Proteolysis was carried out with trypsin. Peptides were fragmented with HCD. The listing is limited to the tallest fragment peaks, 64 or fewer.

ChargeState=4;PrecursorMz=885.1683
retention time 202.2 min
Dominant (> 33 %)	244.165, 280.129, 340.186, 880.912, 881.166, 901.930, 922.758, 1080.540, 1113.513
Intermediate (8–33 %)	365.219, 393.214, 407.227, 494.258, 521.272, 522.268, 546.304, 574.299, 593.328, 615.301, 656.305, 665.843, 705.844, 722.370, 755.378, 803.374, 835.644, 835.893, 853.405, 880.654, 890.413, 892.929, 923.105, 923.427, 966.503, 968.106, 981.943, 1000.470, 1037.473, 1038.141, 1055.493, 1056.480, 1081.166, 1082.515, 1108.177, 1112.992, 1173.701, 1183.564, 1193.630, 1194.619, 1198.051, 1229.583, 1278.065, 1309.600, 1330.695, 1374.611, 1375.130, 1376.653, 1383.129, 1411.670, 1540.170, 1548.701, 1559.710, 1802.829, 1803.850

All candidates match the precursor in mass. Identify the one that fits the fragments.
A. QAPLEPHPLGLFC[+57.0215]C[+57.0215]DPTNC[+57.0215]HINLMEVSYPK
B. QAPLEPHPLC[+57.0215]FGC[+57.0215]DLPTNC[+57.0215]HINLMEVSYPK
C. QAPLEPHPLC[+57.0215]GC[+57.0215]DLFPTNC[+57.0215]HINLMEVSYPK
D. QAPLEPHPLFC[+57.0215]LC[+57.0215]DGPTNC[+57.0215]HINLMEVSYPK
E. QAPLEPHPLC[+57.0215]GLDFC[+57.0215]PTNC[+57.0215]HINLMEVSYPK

Option E. Match counts for b and y ions: 20 for A, 21 for B, 21 for C, 20 for D and 23 for E.

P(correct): 99%
Peak identities: 244.165 = y2, 280.129 = b3-NH3, 340.186 = int PLE, 393.214 = b4-NH3, 407.227 = y3, 494.258 = y4, 521.272 = b5-H2O, 574.299 = int PLEPH, 593.328 = y5, 656.305 = int PLC[+57.0215]GLD, 665.843 = y11 2+, 705.844 = b13-H2O 2+, 722.370 = y6, 755.378 = b7-H2O, 853.405 = y7, 880.654 = parent-H2O 4+, 880.912 = parent-NH3 4+, 881.166 = parent-NH3 4+ iso1, 892.929 = y15-H2O 2+, 901.930 = y15 2+, 966.503 = y8, 968.106 = y24 3+, 981.943 = y16 2+, 1000.470 = y25 3+, 1055.493 = y17 2+, 1080.540 = y9, 1081.166 = y27 3+, 1112.992 = y18 2+, 1113.513 = y28 3+, 1183.564 = b11-NH3, 1193.630 = y10, 1198.051 = y20 2+, 1278.065 = y21 2+, 1330.695 = y11, 1374.611 = y23-NH3 2+, 1383.129 = y23 2+, 1411.670 = b13-NH3, 1802.829 = y15